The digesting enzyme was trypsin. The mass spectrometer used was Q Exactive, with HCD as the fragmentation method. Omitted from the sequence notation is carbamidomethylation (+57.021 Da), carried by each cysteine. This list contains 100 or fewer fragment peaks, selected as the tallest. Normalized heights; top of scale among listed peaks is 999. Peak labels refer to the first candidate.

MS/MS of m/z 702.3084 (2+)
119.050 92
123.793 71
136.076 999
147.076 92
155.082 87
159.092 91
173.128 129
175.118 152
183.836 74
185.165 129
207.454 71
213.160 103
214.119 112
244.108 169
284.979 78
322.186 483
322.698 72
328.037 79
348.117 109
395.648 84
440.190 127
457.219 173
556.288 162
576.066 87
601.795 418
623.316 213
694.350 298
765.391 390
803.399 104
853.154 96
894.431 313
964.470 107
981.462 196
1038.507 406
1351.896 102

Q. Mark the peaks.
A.
175.118: y1
322.186: y2
623.316: y5
694.350: y6
765.391: y7
894.431: y8
981.462: y9
348.117: b3-H2O
136.076: Y immonium

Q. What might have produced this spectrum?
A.
* DSYGSEAASVDFR, 99%

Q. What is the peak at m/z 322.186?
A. m/z 322.186 is labelled y2, which refers to the last 2 residues (FR), charge 1+.

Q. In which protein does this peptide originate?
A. Serpin domain-containing protein (LOC112289357, A9SJW0), residues 117 to 129.

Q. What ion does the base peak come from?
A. Ion: Y immonium. m/z: 136.076. Corresponds to the immonium ion of tyrosine.

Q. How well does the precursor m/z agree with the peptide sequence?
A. From the calculated m/z, 702.3073, an error of +1.5 ppm follows.